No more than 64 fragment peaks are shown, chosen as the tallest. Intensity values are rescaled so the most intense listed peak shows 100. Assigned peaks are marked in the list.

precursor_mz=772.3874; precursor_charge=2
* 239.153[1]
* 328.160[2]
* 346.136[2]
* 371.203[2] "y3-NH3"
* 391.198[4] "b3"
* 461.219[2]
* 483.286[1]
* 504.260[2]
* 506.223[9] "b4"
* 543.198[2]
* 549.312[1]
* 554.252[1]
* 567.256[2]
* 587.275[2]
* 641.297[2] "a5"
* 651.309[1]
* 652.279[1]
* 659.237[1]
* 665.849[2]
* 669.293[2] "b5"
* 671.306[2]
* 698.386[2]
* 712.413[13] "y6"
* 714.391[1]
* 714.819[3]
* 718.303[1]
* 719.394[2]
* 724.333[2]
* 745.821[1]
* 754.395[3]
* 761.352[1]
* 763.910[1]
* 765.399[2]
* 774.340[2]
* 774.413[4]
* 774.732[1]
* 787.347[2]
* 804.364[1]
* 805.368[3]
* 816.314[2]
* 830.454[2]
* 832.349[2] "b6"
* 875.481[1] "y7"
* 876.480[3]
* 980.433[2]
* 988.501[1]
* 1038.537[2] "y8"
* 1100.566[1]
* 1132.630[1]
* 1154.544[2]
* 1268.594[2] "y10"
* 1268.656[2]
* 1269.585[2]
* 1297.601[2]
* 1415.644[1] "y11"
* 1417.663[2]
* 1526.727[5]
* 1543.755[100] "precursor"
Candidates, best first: {"KFDDYYPNLNVR": "strong, 90%"}
Modified residues: none
Formula: C71H102N18O21
Calculated monoisotopic mass: 1542.7467 Da
Mass error: +8.8 ppm
Bond coverage: 6 of 11
Protein: DNA mismatch repair protein MutS domain protein (Fjoh_2913, A5FFT2)
Protein positions: 112-123
Species: Flavobacterium johnsoniae
Precursor neutral mass: 1542.760 Da

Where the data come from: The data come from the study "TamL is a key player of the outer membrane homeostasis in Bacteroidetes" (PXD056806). Species sampled: Flavobacterium johnsoniae. Experimental condition: medium: CYE medium. Digested with trypsin. Measurements were performed with timsTOF Pro as the instrument.